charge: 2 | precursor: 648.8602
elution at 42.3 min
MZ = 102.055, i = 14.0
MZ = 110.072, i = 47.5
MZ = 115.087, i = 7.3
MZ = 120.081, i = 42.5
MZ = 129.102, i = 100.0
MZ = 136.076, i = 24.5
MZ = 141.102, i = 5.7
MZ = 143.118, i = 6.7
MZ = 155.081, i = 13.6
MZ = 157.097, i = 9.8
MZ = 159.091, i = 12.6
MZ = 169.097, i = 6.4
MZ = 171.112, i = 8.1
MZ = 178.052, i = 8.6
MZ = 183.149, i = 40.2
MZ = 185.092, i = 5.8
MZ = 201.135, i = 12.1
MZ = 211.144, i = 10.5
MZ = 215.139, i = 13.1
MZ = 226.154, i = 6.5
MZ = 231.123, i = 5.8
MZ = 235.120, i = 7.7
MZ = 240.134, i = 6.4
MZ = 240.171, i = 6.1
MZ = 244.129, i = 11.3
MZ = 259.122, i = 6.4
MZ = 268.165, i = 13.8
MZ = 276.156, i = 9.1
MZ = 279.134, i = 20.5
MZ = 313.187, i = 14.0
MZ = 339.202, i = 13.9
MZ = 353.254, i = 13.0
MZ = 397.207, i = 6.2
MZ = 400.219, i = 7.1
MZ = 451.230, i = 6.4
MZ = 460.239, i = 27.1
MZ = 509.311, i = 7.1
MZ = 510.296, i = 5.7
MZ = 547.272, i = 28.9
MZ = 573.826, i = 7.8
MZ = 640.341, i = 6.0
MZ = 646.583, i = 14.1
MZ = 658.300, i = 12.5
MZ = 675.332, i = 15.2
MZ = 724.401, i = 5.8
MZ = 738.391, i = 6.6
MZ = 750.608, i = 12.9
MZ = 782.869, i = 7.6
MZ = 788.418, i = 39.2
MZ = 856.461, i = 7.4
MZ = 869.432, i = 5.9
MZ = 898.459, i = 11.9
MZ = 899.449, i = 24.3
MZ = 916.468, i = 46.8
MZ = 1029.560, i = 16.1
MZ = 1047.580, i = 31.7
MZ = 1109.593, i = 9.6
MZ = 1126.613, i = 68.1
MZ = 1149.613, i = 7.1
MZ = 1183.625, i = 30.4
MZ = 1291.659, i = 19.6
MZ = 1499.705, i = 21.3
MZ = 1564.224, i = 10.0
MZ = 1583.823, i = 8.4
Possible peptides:
- LGPIQLQSPSKE	near certain
Modifications: none; Calculated mass: 1295.7085 Da; Precursor mass error: -2.1 ppm; Intensity explained: 41%; Backbone bonds with an ion: 9 of 11; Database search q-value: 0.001; From protein: Scavenger receptor cysteine-rich domain-containing protein DMBT1 (Dmbt1, Q60997); Species: Mus musculus
Fragment matches:
MZ = 102.055, i = 14.0, label = imm(E)
MZ = 110.072, i = 47.5, label = ?
MZ = 115.087, i = 7.3, label = ?
MZ = 120.081, i = 42.5, label = ?
MZ = 129.102, i = 100.0, label = ?
MZ = 136.076, i = 24.5, label = ?
MZ = 141.102, i = 5.7, label = ?
MZ = 143.118, i = 6.7, label = a2
MZ = 155.081, i = 13.6, label = ?
MZ = 157.097, i = 9.8, label = ?
MZ = 159.091, i = 12.6, label = ?
MZ = 169.097, i = 6.4, label = ?
MZ = 171.112, i = 8.1, label = b2
MZ = 178.052, i = 8.6, label = ?
MZ = 183.149, i = 40.2, label = ?
MZ = 185.092, i = 5.8, label = ?
MZ = 201.135, i = 12.1, label = ?
MZ = 211.144, i = 10.5, label = ?
MZ = 215.139, i = 13.1, label = ?
MZ = 226.154, i = 6.5, label = ?
MZ = 231.123, i = 5.8, label = ?
MZ = 235.120, i = 7.7, label = ?
MZ = 240.134, i = 6.4, label = ?
MZ = 240.171, i = 6.1, label = a3
MZ = 244.129, i = 11.3, label = ?
MZ = 259.122, i = 6.4, label = ?
MZ = 268.165, i = 13.8, label = b3
MZ = 276.156, i = 9.1, label = y2
MZ = 279.134, i = 20.5, label = ?
MZ = 313.187, i = 14.0, label = internal PSK
MZ = 339.202, i = 13.9, label = internal PIQ
MZ = 353.254, i = 13.0, label = ?
MZ = 397.207, i = 6.2, label = ?
MZ = 400.219, i = 7.1, label = internal SPSK
MZ = 451.230, i = 6.4, label = ?
MZ = 460.239, i = 27.1, label = y4
MZ = 509.311, i = 7.1, label = b5
MZ = 510.296, i = 5.7, label = ?
MZ = 547.272, i = 28.9, label = y5
MZ = 573.826, i = 7.8, label = ?
MZ = 640.341, i = 6.0, label = precursor-NH3^2
MZ = 646.583, i = 14.1, label = ?
MZ = 658.300, i = 12.5, label = y6-NH3
MZ = 675.332, i = 15.2, label = y6
MZ = 724.401, i = 5.8, label = ?
MZ = 738.391, i = 6.6, label = ?
MZ = 750.608, i = 12.9, label = ?
MZ = 782.869, i = 7.6, label = ?
MZ = 788.418, i = 39.2, label = y7
MZ = 856.461, i = 7.4, label = ?
MZ = 869.432, i = 5.9, label = ?
MZ = 898.459, i = 11.9, label = y8-H2O
MZ = 899.449, i = 24.3, label = y8-NH3
MZ = 916.468, i = 46.8, label = y8
MZ = 1029.560, i = 16.1, label = y9
MZ = 1047.580, i = 31.7, label = ?
MZ = 1109.593, i = 9.6, label = y10-NH3
MZ = 1126.613, i = 68.1, label = y10
MZ = 1149.613, i = 7.1, label = ?
MZ = 1183.625, i = 30.4, label = y11
MZ = 1291.659, i = 19.6, label = ?
MZ = 1499.705, i = 21.3, label = ?
MZ = 1564.224, i = 10.0, label = ?
MZ = 1583.823, i = 8.4, label = ?

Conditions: Organism: Mus musculus. Sample preparation did not include digestion with a protease. Instrument for these spectra: Q Exactive.